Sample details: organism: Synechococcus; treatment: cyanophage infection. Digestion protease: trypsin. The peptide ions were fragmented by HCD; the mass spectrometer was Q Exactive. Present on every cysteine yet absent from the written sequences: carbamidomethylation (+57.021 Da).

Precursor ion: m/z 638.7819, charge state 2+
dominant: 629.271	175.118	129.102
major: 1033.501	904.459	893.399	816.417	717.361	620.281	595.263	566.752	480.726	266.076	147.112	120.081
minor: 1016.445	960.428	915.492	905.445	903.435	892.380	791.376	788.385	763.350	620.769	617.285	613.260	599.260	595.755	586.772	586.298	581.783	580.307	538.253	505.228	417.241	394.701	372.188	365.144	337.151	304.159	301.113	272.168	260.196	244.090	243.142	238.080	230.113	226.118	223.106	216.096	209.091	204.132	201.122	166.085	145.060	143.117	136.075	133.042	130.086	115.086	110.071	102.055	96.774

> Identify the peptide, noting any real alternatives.
SGGDGDAHYLER, probability 0.99

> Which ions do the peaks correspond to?
- 102.055: Imm-E
- 110.071: Imm-H
- 136.075: Imm-Y
- 145.060: b(2)
- 175.118: y(1)
- 244.090: internal GDA
- 304.159: y(2)
- 394.701: y(6)(2+)
- 417.241: y(3)
- 480.726: y(8)(2+)
- 566.752: y(10)(2+)
- 580.307: y(4)
- 595.263: y(11)(2+)
- 717.361: y(5)
- 788.385: y(6)
- 903.435: y(7)